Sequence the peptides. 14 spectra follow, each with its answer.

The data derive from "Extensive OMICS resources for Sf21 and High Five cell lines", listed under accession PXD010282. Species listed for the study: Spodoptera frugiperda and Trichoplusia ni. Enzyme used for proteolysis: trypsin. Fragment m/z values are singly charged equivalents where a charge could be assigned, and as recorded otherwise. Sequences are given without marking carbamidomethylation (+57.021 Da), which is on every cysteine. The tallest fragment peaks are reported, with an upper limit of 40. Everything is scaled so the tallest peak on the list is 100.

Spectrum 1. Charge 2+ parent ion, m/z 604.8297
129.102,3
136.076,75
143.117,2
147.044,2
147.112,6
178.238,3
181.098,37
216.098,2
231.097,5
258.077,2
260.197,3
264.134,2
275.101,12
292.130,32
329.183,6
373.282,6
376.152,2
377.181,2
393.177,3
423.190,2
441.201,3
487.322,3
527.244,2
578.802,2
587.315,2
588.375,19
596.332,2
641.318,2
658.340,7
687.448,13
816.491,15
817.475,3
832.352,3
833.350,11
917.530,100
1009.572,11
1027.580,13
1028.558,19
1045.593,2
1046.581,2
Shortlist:
* YQTEVTNLLK (firm)
Modified residues: none
Neutral mass: 1207.645 Da
Peak assignments:
147.112 → y1
260.197 → y2
373.282 → y3
487.322 → y4
588.375 → y5
687.448 → y6
816.491 → y7
917.530 → y8
1045.593 → y9
292.130 → b2
393.177 → b3
129.102 → y1-H2O
1027.580 → y9-H2O
1028.558 → y9-NH3
275.101 → b2-NH3
376.152 → b3-NH3
264.134 → a2
216.098 → int(TN)
231.097 → int(TE)
329.183 → int(TNL)
136.076 → immonium Y

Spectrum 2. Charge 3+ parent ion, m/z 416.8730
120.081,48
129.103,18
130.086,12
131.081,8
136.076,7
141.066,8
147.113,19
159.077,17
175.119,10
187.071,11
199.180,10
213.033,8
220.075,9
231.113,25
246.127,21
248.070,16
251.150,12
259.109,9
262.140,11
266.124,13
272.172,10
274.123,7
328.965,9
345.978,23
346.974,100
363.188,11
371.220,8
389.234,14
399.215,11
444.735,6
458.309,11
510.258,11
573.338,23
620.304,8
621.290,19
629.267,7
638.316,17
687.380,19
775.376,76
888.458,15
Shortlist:
* SCLLHQFTDK (firm)
Modified residues: only the fixed ones
Neutral mass: 1247.597 Da
Peak assignments:
147.113 → y1
262.140 → y2
363.188 → y3
510.258 → y4
638.316 → y5
775.376 → y6
888.458 → y7
444.735 → y7^2
248.070 → b2
129.103 → y1-H2O
130.086 → y1-NH3
620.304 → y5-H2O
621.290 → y5-NH3
220.075 → a2
246.127 → int(CL-CO)
251.150 → int(LH)
266.124 → int(HQ)
274.123 → int(CL)
120.081 → immonium F

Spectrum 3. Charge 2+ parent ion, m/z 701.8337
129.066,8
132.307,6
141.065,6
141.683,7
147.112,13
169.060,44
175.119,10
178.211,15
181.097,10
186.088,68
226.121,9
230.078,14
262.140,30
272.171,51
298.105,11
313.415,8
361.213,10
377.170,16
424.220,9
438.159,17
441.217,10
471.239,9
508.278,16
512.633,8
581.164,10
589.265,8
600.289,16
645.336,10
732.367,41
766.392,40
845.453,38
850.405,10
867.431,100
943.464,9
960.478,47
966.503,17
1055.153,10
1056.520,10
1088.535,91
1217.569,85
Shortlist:
* GQEGADISHFVDK (firm)
Modified residues: none
Organism: Trichoplusia ni
Neutral mass: 1401.653 Da
Peak assignments:
147.112 → y1
262.140 → y2
361.213 → y3
508.278 → y4
645.336 → y5
732.367 → y6
845.453 → y7
960.478 → y8
1088.535 → y10
1217.569 → y11
186.088 → b2
600.289 → y11-H2O^2
169.060 → b2-NH3
298.105 → b3-NH3
129.066 → int(GA)
471.239 → int(SHFV)

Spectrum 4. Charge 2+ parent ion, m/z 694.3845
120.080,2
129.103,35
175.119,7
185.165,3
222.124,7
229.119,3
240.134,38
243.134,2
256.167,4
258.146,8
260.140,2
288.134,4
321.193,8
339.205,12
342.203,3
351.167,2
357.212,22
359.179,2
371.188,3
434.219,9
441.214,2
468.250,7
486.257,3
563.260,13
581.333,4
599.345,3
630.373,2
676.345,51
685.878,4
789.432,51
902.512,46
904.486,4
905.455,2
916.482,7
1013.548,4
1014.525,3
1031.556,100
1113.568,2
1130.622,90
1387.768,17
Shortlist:
* EKVELILEQMR (firm)
Modified residues: none
Neutral mass: 1386.754 Da
Peak assignments:
175.119 → y1
434.219 → y3
563.260 → y4
676.345 → y5
789.432 → y6
902.512 → y7
1031.556 → y8
1130.622 → y9
258.146 → b2
357.212 → b3
486.257 → b4
599.345 → b5
1013.548 → y8-H2O
1014.525 → y8-NH3
240.134 → b2-H2O
339.205 → b3-H2O
468.250 → b4-H2O
581.333 → b5-H2O
685.878 → parent-NH3^2
1387.768 → parent
229.119 → int(VE)
243.134 → int(EL)
342.203 → int(VEL)

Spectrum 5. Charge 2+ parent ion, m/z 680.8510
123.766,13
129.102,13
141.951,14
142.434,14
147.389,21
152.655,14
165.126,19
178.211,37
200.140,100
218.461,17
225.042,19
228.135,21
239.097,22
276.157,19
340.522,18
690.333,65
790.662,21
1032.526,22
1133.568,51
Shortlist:
* NLTDVKPTTDEK (good)
Modified residues: none
Organism: Trichoplusia ni
Neutral mass: 1359.687 Da
Peak assignments:
276.157 → y2
690.333 → y6
1032.526 → y9
1133.568 → y10
228.135 → b2
129.102 → y1-H2O
200.140 → a2

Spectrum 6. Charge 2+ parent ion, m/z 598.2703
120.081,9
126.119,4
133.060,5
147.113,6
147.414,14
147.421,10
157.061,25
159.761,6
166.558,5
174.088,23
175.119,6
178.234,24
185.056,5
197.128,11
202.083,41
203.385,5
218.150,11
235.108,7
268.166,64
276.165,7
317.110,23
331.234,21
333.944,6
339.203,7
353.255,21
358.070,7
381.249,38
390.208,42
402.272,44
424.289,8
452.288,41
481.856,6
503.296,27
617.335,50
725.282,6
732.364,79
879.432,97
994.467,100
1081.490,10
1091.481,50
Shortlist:
* NSDFDNLNTR (firm)
Modified residues: none
Organism: Trichoplusia ni
Neutral mass: 1194.526 Da
Peak assignments:
175.119 → y1
276.165 → y2
390.208 → y3
503.296 → y4
617.335 → y5
732.364 → y6
879.432 → y7
994.467 → y8
1081.490 → y9
202.083 → b2
317.110 → b3
185.056 → b2-NH3
174.088 → a2
120.081 → immonium F

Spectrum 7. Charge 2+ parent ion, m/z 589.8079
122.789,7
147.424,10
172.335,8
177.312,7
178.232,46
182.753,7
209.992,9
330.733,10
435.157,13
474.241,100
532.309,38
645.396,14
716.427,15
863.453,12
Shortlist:
* VSEM(ox)ALGTQVK (good)
Modified residues: oxidation on M4
Organism: Trichoplusia ni
Neutral mass: 1177.601 Da
Peak assignments:
532.309 → y5
645.396 → y6
716.427 → y7
863.453 → y8
435.157 → int(SEM(ox)A)

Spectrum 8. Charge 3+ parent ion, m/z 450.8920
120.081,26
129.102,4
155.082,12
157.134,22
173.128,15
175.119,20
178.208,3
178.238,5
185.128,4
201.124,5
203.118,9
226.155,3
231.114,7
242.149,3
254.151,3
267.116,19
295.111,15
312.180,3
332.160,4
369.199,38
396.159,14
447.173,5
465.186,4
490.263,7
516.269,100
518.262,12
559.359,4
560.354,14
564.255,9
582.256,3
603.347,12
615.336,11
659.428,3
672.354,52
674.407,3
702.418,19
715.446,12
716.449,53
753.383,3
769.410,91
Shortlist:
* M(ox)FTSVPGVFGHR (firm)
Modified residues: oxidation on M1
Neutral mass: 1349.654 Da
Peak assignments:
175.119 → y1
312.180 → y2
369.199 → y3
516.269 → y4
615.336 → y5
672.354 → y6
769.410 → y7
295.111 → b2
396.159 → b3
582.256 → b5
231.114 → b2-CH4SO
332.160 → b3-CH4SO
518.262 → b5-CH4SO
564.255 → b5-H2O
267.116 → a2
155.082 → int(PG)
254.151 → int(VPG)
120.081 → immonium F

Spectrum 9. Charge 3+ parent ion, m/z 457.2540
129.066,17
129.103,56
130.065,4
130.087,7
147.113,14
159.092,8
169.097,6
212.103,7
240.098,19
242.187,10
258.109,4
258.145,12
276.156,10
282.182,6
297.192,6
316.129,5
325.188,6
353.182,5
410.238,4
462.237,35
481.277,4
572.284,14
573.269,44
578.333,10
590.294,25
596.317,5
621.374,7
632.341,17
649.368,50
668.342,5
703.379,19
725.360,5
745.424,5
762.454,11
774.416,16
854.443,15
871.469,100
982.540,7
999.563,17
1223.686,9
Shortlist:
* EQLKPALQWEK (firm)
Modified residues: none
Organism: Trichoplusia ni
Neutral mass: 1368.740 Da
Peak assignments:
147.113 → y1
276.156 → y2
462.237 → y3
590.294 → y4
703.379 → y5
774.416 → y6
871.469 → y7
999.563 → y8
258.109 → b2
129.103 → y1-H2O
130.087 → y1-NH3
258.145 → y2-H2O
572.284 → y4-H2O
573.269 → y4-NH3
854.443 → y7-NH3
982.540 → y8-NH3
1223.686 → y10-NH3
240.098 → b2-H2O
353.182 → b3-H2O
481.277 → b4-H2O
578.333 → b5-H2O
649.368 → b6-H2O
325.188 → b6-H2O^2
762.454 → b7-H2O
169.097 → int(PA)
242.187 → int(LK)
282.182 → int(PAL)
297.192 → int(KPA)
316.129 → int(WE)
410.238 → int(PALQ)
596.317 → int(PALQW)
725.360 → int(PALQWE)
159.092 → immonium W

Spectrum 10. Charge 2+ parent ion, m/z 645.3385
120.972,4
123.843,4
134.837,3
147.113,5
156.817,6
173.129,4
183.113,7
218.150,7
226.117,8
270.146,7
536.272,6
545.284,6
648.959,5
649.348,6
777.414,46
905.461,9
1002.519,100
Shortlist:
* ISSPQGASASSVAK (firm)
Modified residues: none
Neutral mass: 1288.662 Da
Peak assignments:
147.113 → y1
218.150 → y2
649.348 → y7
777.414 → y9
905.461 → y10
1002.519 → y11
545.284 → y12^2
536.272 → y12-H2O^2
183.113 → b2-H2O
270.146 → b3-H2O
173.129 → a2
226.117 → int(PQ)

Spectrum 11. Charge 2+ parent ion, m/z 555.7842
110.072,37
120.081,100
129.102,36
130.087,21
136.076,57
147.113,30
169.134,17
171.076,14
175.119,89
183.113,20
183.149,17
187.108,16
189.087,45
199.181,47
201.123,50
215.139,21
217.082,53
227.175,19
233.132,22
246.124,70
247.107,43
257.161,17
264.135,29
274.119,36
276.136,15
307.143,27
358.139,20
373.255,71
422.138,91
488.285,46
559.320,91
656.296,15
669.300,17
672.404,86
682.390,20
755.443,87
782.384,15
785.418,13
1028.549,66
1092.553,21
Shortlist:
* QYM(ox)LADVVR (firm)
Modified residues: oxidation on M3
Neutral mass: 1109.554 Da
Peak assignments:
175.119 → y1
373.255 → y3
488.285 → y4
559.320 → y5
672.404 → y6
257.161 → y2-NH3
755.443 → y7-CH4SO
274.119 → b2-H2O
422.138 → b3-NH3
264.135 → a2
136.076 → immonium Y

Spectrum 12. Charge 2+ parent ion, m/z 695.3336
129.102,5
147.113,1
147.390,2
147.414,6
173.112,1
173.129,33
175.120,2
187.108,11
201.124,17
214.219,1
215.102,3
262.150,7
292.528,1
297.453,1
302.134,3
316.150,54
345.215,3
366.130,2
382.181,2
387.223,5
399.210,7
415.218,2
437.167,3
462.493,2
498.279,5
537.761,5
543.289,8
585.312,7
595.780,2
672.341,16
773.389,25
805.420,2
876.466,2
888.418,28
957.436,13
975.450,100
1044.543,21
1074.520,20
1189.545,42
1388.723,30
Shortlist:
* SLDVSDTSSVHSR (firm)
Modified residues: none
Neutral mass: 1388.653 Da
Peak assignments:
175.120 → y1
262.150 → y2
399.210 → y3
498.279 → y4
585.312 → y5
672.341 → y6
773.389 → y7
888.418 → y8
975.450 → y9
1074.520 → y10
537.761 → y10^2
1189.545 → y11
201.124 → b2
316.150 → b3
415.218 → b4
382.181 → y3-NH3
957.436 → y9-H2O
173.129 → a2
387.223 → a4
187.108 → int(VS)
215.102 → int(DV)
302.134 → int(DVS)

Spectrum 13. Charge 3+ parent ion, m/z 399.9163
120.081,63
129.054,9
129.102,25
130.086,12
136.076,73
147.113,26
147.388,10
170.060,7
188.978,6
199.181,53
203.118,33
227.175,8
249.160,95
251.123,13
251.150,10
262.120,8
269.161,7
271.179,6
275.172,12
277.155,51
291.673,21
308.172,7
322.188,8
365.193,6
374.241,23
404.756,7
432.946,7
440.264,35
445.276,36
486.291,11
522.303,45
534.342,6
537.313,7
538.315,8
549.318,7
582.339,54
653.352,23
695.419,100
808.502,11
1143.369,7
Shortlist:
* ILYILHAVGAK (firm)
Modified residues: none
Organism: Trichoplusia ni
Neutral mass: 1196.727 Da
Peak assignments:
147.113 → y1
275.172 → y3
374.241 → y4
445.276 → y5
582.339 → y6
291.673 → y6^2
695.419 → y7
808.502 → y8
404.756 → y8^2
486.291 → y9^2
227.175 → b2
129.102 → y1-H2O
130.086 → y1-NH3
199.181 → a2
249.160 → int(LY-CO)
251.150 → int(LH)
277.155 → int(LY)
308.172 → int(HAV)
322.188 → int(LHA)
365.193 → int(HAVG)
136.076 → immonium Y

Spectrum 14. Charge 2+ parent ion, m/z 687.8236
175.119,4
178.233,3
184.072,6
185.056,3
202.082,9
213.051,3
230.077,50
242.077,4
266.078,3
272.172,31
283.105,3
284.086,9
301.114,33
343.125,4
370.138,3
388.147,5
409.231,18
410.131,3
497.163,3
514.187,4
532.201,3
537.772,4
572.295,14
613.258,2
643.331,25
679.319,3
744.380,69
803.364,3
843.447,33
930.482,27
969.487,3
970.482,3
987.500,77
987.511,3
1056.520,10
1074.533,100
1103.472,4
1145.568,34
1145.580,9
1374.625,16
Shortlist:
* NDASGSVTAYHPR (firm)
Modified residues: none
Organism: Trichoplusia ni
Neutral mass: 1373.633 Da
Peak assignments:
175.119 → y1
272.172 → y2
409.231 → y3
572.295 → y4
643.331 → y5
744.380 → y6
843.447 → y7
930.482 → y8
987.500 → y9
1074.533 → y10
537.772 → y10^2
1145.568 → y11
230.077 → b2
301.114 → b3
388.147 → b4
532.201 → b6
1103.472 → b11
969.487 → y9-H2O
970.482 → y9-NH3
1056.520 → y10-H2O
213.051 → b2-NH3
283.105 → b3-H2O
284.086 → b3-NH3
370.138 → b4-H2O
514.187 → b6-H2O
613.258 → b7-H2O
202.082 → a2